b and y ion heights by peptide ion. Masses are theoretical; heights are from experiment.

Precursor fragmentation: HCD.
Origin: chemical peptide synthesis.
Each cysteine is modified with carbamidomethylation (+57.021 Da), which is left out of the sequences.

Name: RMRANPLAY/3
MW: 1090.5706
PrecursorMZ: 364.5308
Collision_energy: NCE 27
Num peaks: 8
182.081 46 y1
253.118 7 y2
315.169 39 b5²⁺
363.695 14 b6²⁺
420.237 70 b7²⁺
455.756 100 b8²⁺
726.383 1 b6
839.467 1 b7

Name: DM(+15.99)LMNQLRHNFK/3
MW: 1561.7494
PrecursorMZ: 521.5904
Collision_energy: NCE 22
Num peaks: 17
147.113 1 y1
263.070 26 b2
294.181 1 y2
351.196 1 y5²⁺
376.154 7 b3
407.738 1 y6²⁺
408.224 1 y3
471.767 1 y7²⁺
507.194 1 b4
528.789 15 y8²⁺
545.283 1 y4
594.309 47 y9²⁺
635.295 1 b10²⁺
650.851 100 y10²⁺
708.829 1 b11²⁺
724.368 1 y11²⁺
749.296 1 b6

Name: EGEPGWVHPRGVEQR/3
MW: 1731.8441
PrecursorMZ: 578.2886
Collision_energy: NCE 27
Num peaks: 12
175.119 1 y1
187.071 5 b2
303.178 6 y2
316.114 8 b3
421.236 12 y7²⁺
489.765 18 y8²⁺
539.299 16 y9²⁺
632.339 10 y10²⁺
660.850 19 y11²⁺
709.376 100 y12²⁺
773.897 1 y13²⁺
802.408 4 y14²⁺

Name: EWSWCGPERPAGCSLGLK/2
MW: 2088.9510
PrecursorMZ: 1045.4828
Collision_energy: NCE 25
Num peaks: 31
147.113 24 y1
260.197 14 y2
316.129 6 b2
317.218 51 y3
403.161 13 b3
430.302 18 y4
517.334 19 y5
671.351 9 y13²⁺
734.387 17 y7
751.366 30 y14²⁺
830.835 6 b14²⁺
844.406 63 y15²⁺
887.922 100 y16²⁺
902.476 44 y9
915.888 35 b16²⁺
972.430 41 b17²⁺
980.961 99 y17²⁺
1032.388 10 b8
1058.578 37 y10
1188.489 43 b9
1284.673 20 y12
1341.694 49 y13
1356.579 19 b11
1413.600 9 b12
1501.725 36 y14
1573.631 10 b13
1687.804 9 y15
1773.747 27 b15
1774.836 7 y16
1830.769 18 b16
1943.853 18 b17

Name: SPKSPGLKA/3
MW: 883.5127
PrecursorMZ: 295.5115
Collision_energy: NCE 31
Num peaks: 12
157.097 47 b3²⁺
185.092 21 b2
200.613 3 b4²⁺
218.150 100 y2
243.158 15 y5²⁺
313.187 55 b3
331.234 14 y3
388.255 35 y4
400.219 48 b4
485.308 35 y5
572.340 21 y6
700.435 8 y7

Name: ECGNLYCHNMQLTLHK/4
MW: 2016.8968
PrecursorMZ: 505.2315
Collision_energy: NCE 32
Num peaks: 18
147.113 53 y1
249.655 6 y4²⁺
284.172 79 y2
290.081 11 b2
306.197 5 y5²⁺
397.256 30 y3
461.145 19 b4
498.303 100 y4
561.298 63 y9²⁺
574.229 25 b5
611.388 64 y5
641.313 68 y10²⁺
722.845 77 y11²⁺
739.446 11 y6
779.387 29 y12²⁺
870.487 18 y7
984.530 20 y8
1121.588 11 y9

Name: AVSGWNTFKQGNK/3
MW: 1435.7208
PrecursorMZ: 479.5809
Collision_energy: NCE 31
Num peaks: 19
131.081 2 y2²⁺
147.113 20 y1
171.113 42 b2
258.145 5 b3
261.156 5 y2
318.177 12 y3
411.727 2 y7²⁺
446.236 13 y4
468.749 11 y8²⁺
496.253 2 b9²⁺
560.283 2 b10²⁺
561.788 16 y9²⁺
574.331 12 y5
590.299 23 y10²⁺
633.815 100 y11²⁺
683.349 4 y12²⁺
721.399 12 y6
822.447 16 y7
936.490 16 y8

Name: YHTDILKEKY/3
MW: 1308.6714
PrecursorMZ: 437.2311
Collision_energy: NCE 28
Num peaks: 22
182.081 32 y1
259.106 2 b4²⁺
284.160 8 y4²⁺
301.130 79 b2
310.176 19 y2
340.703 8 y5²⁺
397.245 33 y6²⁺
402.177 6 b3
439.219 23 y3
454.758 6 y7²⁺
500.759 5 b8²⁺
505.282 59 y8²⁺
517.204 54 b4
564.806 58 b9²⁺
567.314 68 y4
573.811 100 y9²⁺
630.288 46 b5
680.398 26 y5
743.372 16 b6
793.482 9 y6
908.509 8 y7
1009.556 6 y8